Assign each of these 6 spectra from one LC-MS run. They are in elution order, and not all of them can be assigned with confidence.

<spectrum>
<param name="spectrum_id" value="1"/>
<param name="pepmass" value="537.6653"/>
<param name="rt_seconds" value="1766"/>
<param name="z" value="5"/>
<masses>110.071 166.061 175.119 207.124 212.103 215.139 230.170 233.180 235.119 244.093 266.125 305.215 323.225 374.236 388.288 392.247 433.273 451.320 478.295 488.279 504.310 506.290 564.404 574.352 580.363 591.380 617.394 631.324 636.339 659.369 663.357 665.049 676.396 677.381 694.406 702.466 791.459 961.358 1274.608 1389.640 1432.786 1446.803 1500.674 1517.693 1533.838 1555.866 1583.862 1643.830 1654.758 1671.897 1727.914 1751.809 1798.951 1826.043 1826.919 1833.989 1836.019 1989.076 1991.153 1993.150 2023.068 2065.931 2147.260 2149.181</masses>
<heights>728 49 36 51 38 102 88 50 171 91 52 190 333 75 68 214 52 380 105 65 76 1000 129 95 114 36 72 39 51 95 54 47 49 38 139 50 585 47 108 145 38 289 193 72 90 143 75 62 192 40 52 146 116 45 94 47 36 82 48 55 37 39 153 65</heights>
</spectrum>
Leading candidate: (tmtpro)-SNLGADAPHQN(deam)GEC(cam)HPNEK(tmtpro), almost certain, 98%
Labelled peaks: imm(H) at 110.07; int(PH-CO) at 207.12; int(PN) at 212.10; int(PH) at 235.12; int(QN(deam)) at 244.09; int(HQ) at 266.13; tag ion at 305.22; b1 at 392.25; y1 at 451.32; a2 at 478.30; b2-H2O at 488.28; b2 at 506.29; y2 at 580.36; a3 at 591.38; b4-NH3 at 659.37; b4 at 676.40; y3-NH3 at 677.38; y3 at 694.41; y4 at 791.46; y8 at 1274.61; y9 at 1389.64; y10-NH3 at 1500.67; y10 at 1517.69; y11 at 1654.76; y12 at 1751.81; y16 at 2065.93

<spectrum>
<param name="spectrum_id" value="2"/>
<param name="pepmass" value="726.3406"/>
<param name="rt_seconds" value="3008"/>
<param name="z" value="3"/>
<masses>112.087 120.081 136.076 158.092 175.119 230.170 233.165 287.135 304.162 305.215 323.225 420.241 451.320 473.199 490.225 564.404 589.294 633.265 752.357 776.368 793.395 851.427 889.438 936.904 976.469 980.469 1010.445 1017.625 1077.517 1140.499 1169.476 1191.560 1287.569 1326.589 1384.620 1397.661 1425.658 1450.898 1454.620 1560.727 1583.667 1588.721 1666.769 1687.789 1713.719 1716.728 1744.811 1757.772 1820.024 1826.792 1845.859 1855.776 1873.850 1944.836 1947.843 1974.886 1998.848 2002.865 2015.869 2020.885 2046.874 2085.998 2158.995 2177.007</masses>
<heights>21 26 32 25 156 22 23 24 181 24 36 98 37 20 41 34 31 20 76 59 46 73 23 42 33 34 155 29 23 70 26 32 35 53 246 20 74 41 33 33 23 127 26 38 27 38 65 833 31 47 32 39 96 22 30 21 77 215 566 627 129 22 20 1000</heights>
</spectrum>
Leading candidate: (tmtpro)-N(deam)GC(cam)RPFC(cam)EVYVGEER, almost certain, 99%
Labelled peaks: imm(R-NH3) at 112.09; imm(F) at 120.08; imm(Y) at 136.08; y1-NH3 at 158.09; y1 at 175.12; y2-NH3 at 287.14; y2 at 304.16; tag ion at 305.22; b1 at 420.24; y4-NH3 at 473.20; y4 at 490.23; y5 at 589.29; y6 at 752.36; b4-NH3 at 776.37; b4 at 793.40; y7 at 851.43; y8 at 980.47; y9 at 1140.50; y10 at 1287.57; b8 at 1326.59; y11 at 1384.62; a9 at 1397.66; b9 at 1425.66; a10 at 1560.73; b10 at 1588.72; b11 at 1687.79; b12 at 1744.81; y14 at 1757.77; a13 at 1845.86; b13 at 1873.85; precursor at 2177.01

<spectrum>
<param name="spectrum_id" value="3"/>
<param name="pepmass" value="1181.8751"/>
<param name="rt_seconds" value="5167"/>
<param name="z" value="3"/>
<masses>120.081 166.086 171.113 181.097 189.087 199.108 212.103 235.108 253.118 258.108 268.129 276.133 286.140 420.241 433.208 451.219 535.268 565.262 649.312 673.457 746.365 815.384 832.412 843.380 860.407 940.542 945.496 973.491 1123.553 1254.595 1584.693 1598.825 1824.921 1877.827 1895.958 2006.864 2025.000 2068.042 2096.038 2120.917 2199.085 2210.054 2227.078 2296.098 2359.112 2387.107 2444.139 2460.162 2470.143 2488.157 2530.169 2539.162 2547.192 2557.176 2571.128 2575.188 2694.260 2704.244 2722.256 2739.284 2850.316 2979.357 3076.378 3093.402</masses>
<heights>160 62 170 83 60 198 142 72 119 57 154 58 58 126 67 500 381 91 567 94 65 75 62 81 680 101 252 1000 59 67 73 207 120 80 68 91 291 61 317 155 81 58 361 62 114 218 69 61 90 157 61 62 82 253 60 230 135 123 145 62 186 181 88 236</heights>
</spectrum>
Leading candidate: (tmtpro)-DDNPNLPPFQRPEAEAMC(cam)TSFQENPTSF, almost certain, 99%
Labelled peaks: imm(F) at 120.08; y1 at 166.09; int(PT-CO) at 171.11; int(PT-H2O) at 181.10; int(TS) at 189.09; int(PT) at 199.11; int(NP) at 212.10; y2-H2O at 235.11; y2 at 253.12; int(QE) at 258.11; int(PTS-H2O) at 268.13; int(FQ) at 276.13; int(PTS) at 286.14; b1 at 420.24; y4-H2O at 433.21; y4 at 451.22; b2 at 535.27; y5 at 565.26; b3 at 649.31; b4 at 746.37; a5 at 832.41; b5-NH3 at 843.38; b5 at 860.41; a6 at 945.50; b6 at 973.49; b11 at 1598.83; b13 at 1824.92; b14 at 1895.96; b15 at 2025.00; a16 at 2068.04; b16 at 2096.04; a17 at 2199.09; b17-NH3 at 2210.05; b17 at 2227.08; a18 at 2359.11; b18 at 2387.11; a19 at 2460.16; b19-H2O at 2470.14; b19 at 2488.16; a20 at 2547.19; b20-H2O at 2557.18; y22 at 2571.13; b20 at 2575.19; a21 at 2694.26; b21-H2O at 2704.24; b21 at 2722.26; b22 at 2850.32; b23 at 2979.36; b24-NH3 at 3076.38; b24 at 3093.40

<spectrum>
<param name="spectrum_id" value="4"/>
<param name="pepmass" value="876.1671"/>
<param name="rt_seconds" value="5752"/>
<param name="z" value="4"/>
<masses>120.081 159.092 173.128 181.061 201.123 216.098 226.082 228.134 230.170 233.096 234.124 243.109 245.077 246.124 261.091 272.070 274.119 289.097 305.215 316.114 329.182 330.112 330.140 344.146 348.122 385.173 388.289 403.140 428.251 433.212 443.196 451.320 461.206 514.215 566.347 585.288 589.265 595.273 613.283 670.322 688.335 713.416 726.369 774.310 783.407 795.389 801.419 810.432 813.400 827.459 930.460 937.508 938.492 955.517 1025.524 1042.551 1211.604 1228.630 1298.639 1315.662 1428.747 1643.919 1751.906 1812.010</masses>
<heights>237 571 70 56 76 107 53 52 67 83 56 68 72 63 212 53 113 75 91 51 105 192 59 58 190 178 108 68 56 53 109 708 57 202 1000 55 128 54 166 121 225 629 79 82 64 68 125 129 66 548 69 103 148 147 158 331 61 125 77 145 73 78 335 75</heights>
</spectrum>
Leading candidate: MESIQVLEEC(cam)QNPTADEVLSWSQNFDK(tmtpro), almost certain, 99%
Labelled peaks: imm(F) at 120.08; imm(W) at 159.09; int(SI-CO) at 173.13; int(SI) at 201.12; int(SQ) at 216.10; int(QV) at 228.13; a2 at 233.10; int(QN) at 243.11; int(DE) at 245.08; int(SW-CO) at 246.12; b2 at 261.09; int(SW) at 274.12; int(C(cam)Q) at 289.10; tag ion at 305.22; int(ADE) at 316.11; int(SIQ) at 329.18; b3-H2O at 330.11; int(SQN) at 330.14; int(DEV) at 344.15; b3 at 348.12; int(PTAD) at 385.17; int(C(cam)QN) at 403.14; int(SIQV) at 428.25; a4 at 433.21; b4-H2O at 443.20; y1 at 451.32; b4 at 461.21; int(PTADE) at 514.22; y2 at 566.35; b5 at 589.27; int(PTADEV) at 613.28; b6-H2O at 670.32; b6 at 688.34; y3 at 713.42; b7-H2O at 783.41; b7 at 801.42; y4-NH3 at 810.43; y4 at 827.46; b8 at 930.46; y5-H2O at 937.51; y5-NH3 at 938.49; y5 at 955.52; y6-NH3 at 1025.52; y6 at 1042.55; y7-NH3 at 1211.60; y7 at 1228.63; y8-NH3 at 1298.64; y8 at 1315.66; y9 at 1428.75

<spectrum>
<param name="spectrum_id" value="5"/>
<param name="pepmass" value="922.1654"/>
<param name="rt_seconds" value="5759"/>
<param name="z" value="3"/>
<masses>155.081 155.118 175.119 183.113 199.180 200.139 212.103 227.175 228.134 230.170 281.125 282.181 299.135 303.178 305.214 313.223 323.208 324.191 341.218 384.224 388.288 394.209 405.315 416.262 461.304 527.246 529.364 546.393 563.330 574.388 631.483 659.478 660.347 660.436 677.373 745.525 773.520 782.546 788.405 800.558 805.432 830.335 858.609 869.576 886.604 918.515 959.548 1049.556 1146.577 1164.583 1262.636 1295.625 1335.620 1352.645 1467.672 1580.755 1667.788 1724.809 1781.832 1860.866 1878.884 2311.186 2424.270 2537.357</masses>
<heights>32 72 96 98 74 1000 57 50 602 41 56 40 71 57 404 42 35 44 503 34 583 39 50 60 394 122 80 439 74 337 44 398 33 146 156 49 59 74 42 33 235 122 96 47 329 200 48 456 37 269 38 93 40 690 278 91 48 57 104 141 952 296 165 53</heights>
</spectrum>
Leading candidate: NLILK(tmtpro)PGGSLDGMDMLQNFLQR, almost certain, 99%
Labelled peaks: int(PG) at 155.08; y1 at 175.12; int(LI-CO) at 199.18; a2 at 200.14; int(PGG) at 212.10; int(LI) at 227.18; b2 at 228.13; int(PGGS) at 299.14; y2 at 303.18; tag ion at 305.21; a3 at 313.22; b3-H2O at 323.21; b3-NH3 at 324.19; b3 at 341.22; y3 at 416.26; int(PGGSLD) at 527.25; int(LK(tmtpro)) at 546.39; y4 at 563.33; int(ILK(tmtpro)) at 659.48; y5-NH3 at 660.35; y5 at 677.37; y6-NH3 at 788.41; y6 at 805.43; a5 at 858.61; b5-NH3 at 869.58; b5 at 886.60; y7 at 918.52; y8 at 1049.56; y9-H2O at 1146.58; y9 at 1164.58; y10 at 1295.63; y11-NH3 at 1335.62; y11 at 1352.65; y12 at 1467.67; y13 at 1580.76; y14 at 1667.79; y15 at 1724.81; y16 at 1781.83; y17-H2O at 1860.87; y17 at 1878.88; y18 at 2311.19; y19 at 2424.27; y20 at 2537.36

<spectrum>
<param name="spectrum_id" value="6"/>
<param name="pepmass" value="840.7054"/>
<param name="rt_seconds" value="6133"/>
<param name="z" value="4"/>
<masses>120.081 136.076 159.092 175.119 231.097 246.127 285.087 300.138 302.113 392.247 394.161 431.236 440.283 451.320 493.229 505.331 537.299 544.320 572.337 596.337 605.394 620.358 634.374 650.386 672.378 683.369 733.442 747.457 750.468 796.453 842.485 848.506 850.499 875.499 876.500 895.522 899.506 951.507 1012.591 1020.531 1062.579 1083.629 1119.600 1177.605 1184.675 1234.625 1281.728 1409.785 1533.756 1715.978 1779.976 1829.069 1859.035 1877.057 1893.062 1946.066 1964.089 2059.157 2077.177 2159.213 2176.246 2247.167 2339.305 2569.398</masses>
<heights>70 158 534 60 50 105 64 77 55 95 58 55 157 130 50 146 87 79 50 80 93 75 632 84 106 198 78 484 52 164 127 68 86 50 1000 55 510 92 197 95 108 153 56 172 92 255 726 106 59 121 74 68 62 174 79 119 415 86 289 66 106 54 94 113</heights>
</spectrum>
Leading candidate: (tmtpro)-SIDIW(diox)SVGC(cam)ILAEM(ox)LSNRPIFPGK(tmtpro), less likely, 35%
Labelled peaks: imm(F) at 120.08; imm(W) at 159.09; b1 at 392.25; y1 at 451.32; b2 at 505.33; y3 at 605.39; b3 at 620.36; b4 at 733.44; b5 at 951.51; b6-H2O at 1020.53; b7-H2O at 1119.60; y13-CH4SO at 1715.98; y13 at 1779.98; y14-CH4SO at 1829.07; y14 at 1893.06

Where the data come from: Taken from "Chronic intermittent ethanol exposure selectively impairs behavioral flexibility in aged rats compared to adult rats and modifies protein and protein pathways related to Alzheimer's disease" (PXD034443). The analysed material came from Rattus norvegicus. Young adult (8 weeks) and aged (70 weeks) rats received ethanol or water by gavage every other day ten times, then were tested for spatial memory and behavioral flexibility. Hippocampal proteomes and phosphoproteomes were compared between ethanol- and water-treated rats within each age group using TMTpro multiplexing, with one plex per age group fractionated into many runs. Experimental condition: material: hippocampus; time: young adult (8 weeks old at start); tmt mix: ethanol gavage and water gavage rats; fraction: 13. Digestion: trypsin. The instrument in this experiment was Q Exactive HF.